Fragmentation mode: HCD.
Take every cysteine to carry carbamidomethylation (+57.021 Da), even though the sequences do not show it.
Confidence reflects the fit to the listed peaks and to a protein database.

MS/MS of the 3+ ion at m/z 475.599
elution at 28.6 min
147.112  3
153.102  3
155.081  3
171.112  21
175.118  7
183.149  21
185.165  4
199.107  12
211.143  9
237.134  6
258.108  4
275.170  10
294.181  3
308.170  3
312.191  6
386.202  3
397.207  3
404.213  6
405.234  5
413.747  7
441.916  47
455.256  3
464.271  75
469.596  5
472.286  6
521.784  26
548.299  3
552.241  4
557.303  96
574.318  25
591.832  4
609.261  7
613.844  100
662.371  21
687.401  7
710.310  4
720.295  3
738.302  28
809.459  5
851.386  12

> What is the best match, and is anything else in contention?
TPLADTPTRPVTR
Reliability: 0.99

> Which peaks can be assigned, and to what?
y1+ (175.118), y4+ (472.286), y7++ (413.747), y8++ (464.271), y9++ (521.784), y10++ (557.303), y11++ (613.844), y12++ (662.371), y12+++ (441.916), b2+ (199.107), b3+ (312.191), y4-NH3+ (455.256), y7-NH3+ (809.459), y7-NH3++ (405.234), y10-H2O++ (548.299), b3-H2O+ (294.181), a2+ (171.112), precursor-H2O+++ (469.596), internal-PL-CO (183.149), internal-PL (211.143), internal-PLAD (397.207)